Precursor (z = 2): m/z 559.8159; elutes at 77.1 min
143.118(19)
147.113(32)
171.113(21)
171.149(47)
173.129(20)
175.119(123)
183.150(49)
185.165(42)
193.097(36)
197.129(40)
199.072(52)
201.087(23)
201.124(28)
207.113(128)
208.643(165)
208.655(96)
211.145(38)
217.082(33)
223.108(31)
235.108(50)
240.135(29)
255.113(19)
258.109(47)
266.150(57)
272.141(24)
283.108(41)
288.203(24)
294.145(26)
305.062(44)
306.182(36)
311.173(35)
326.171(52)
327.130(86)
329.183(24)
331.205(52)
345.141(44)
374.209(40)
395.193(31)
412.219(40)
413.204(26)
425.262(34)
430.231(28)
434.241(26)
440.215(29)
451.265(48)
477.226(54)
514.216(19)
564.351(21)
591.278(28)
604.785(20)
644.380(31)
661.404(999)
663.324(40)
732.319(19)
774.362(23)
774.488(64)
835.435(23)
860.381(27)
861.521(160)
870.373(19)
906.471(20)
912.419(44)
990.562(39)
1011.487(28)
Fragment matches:
- 175.119: y1
- 288.203: y2
- 451.265: y3
- 564.351: y4
- 661.404: y5
- 331.205: y5^2
- 774.488: y6
- 861.521: y7
- 990.562: y8
- 258.109: b3
- 345.141: b4
- 434.241: y3-NH3
- 644.380: y5-NH3
- 327.130: b4-H2O
- 440.215: b5-H2O
- 173.129: internal SL-CO
- 183.150: internal LP-CO
- 199.072: internal ES-H2O
- 201.087: internal AE
- 201.124: internal SL
- 211.145: internal LP
- 217.082: internal ES
- 374.209: internal PIY
Sequence: GAESLPIYLR (99%)
Mods: none; Formula: C51H83N13O15; Protein match: RIKEN cDNA D430041D05 gene (D430041D05Rik, A0A2R8VKG2); Measured neutral mass: 1117.617 Da; Residues the ladder does not order: G1-A2

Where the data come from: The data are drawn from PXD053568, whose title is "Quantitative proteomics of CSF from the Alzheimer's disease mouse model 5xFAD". Source organism: Mus musculus. Conditions of this sample: material: cerebrospinal fluid. Digestion of the proteins employed trypsin. The fragmentation method was HCD, and the measurements were made on Q Exactive HF.